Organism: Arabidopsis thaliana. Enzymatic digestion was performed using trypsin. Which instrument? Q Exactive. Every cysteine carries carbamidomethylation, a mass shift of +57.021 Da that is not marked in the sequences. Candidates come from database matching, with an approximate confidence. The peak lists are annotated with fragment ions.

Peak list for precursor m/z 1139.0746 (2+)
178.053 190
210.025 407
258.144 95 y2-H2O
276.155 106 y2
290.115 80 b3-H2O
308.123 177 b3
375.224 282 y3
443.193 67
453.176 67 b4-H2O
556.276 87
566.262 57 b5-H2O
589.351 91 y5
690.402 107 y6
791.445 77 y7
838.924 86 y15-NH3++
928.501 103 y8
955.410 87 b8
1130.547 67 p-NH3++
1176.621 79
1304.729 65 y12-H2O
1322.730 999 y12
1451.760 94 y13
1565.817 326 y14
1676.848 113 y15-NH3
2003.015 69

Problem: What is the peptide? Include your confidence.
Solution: YGSYLQNEPSPLHTTTIVEK (prob. 0.99)

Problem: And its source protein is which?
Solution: V-type proton ATPase subunit d1 (VHA-d1, Q9LJI5), residues 54 to 73 (shared; other genes: 2).

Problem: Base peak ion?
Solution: The peak at m/z 1322.730 belongs to y12, i.e. the last 12 residues (PSPLHTTTIVEK), charge 1+.

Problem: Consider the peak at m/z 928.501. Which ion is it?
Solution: m/z 928.501 is labelled y8, which refers to the last 8 residues (HTTTIVEK), charge 1+.